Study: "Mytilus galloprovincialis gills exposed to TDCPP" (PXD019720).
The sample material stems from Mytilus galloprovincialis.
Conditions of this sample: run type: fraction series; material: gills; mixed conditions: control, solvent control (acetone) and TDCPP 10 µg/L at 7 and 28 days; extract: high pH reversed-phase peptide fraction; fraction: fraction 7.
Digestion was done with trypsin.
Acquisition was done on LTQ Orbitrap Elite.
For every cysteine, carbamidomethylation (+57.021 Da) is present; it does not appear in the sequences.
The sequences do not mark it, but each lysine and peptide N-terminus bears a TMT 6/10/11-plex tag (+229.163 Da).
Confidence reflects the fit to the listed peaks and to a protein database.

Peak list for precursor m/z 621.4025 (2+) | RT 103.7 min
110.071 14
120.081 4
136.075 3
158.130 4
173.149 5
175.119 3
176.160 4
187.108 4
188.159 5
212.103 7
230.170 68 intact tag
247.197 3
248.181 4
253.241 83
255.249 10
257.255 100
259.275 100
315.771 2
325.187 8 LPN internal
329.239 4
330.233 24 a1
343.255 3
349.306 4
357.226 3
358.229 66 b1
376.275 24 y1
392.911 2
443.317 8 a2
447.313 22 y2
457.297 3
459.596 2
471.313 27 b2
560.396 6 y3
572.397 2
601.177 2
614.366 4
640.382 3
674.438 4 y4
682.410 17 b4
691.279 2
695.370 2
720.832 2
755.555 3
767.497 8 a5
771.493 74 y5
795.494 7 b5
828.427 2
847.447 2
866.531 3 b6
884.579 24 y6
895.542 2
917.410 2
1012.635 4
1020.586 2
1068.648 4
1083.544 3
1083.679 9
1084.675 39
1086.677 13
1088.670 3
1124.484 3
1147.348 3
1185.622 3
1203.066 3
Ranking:
1. QLPNIAK (confidence 99%)
PTMs: only the fixed ones; Formula: C51[13C]8H102N12[15N]2O14; Matched intensity: 44%; Bond coverage: 6 of 6; Residues whose order the peaks leave open: none